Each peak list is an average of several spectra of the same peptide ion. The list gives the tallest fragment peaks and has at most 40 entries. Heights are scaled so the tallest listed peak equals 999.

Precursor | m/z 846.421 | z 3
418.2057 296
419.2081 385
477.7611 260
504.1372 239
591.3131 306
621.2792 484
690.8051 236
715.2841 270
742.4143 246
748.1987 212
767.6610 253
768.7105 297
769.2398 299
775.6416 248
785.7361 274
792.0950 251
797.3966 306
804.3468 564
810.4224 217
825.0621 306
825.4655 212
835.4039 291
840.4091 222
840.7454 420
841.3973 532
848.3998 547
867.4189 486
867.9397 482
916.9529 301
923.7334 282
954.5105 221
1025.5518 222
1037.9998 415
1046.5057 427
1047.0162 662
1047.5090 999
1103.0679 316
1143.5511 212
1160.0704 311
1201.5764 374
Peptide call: M[Oxidation]ANLC[Carbamidomethyl]VVGGHSVN[Deamidated]GVAEIHSEIVK
Estimated probability: 90%
Also possible: none close
Modifications: oxidation on M1, carbamidomethylation on C5 and deamidation on N13
Formula: C107H177N31O36S2
Share of listed intensity explained: 59%
Bonds covered: 12 of 23
Order taken from the database: C5-V6, H10-V12, G14-V15, I18-K24
Identified fragments:
825.4655,y7
954.5105,y8
477.7611,y8^2
1025.5518,y9
591.3131,y11^2
810.4224,y15^2
867.4189,y17^2
916.9529,y18^2
1046.5057,y20^2
1103.0679,y21^2
1160.0704,y22^2
797.3966,y23^3
804.3468,b7
621.2792,b12^2
1037.9998,y20-17^2
848.3998,b17-17^2
825.0621,p-64^3
840.4091,p-18^3
840.7454,p-17^3
1047.0162,y20^2 13C
1047.5090,y20^2 13C2

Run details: The sample is from Zea mays. Fragmented using CID.